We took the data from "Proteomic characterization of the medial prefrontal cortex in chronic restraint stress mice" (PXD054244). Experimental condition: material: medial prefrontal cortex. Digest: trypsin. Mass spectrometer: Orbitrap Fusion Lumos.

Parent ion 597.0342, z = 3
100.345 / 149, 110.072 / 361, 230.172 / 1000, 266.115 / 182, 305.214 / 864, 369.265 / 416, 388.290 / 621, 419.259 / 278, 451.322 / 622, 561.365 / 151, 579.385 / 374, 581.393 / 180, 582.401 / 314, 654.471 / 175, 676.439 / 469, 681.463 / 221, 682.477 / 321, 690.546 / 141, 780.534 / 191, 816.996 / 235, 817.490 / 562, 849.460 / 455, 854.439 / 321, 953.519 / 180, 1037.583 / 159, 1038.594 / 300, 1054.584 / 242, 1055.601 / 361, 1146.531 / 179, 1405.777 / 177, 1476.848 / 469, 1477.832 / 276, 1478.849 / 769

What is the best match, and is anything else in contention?
[TMTpro]-K[TMTpro]VVC[Carbamidomethyl]DQK[TMTpro] (confidence 0.99)

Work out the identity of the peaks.
451.322 y1; 369.265 b1^2+; 579.385 y2; 854.439 y4; 953.519 y5